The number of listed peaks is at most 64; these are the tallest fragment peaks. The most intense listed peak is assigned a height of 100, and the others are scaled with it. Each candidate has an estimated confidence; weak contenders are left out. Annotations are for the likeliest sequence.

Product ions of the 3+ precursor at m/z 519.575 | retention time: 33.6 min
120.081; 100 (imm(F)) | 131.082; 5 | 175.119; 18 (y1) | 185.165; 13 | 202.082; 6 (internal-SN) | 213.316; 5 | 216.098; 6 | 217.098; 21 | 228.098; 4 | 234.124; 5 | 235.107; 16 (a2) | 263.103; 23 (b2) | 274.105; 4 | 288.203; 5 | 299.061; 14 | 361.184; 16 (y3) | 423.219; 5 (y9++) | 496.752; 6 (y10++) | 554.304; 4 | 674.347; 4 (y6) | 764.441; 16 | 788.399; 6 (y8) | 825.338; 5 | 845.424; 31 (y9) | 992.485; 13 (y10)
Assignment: FDTSNFGGGNAKGER (confidence 99%)
Modifications: none | Chemical formula: C65H97N21O24 | Monoisotopic mass: 1555.7015 Da | Matched intensity: 69% | Backbone bonds with an ion: 7 of 14 | Measured neutral mass: 1555.703 Da

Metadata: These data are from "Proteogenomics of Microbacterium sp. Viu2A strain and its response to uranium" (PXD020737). Sample from Microbacterium sp. The sample: strain: Viu2A. The protein sample was treated with trypsin for digestion. Instrument used: Q Exactive HF.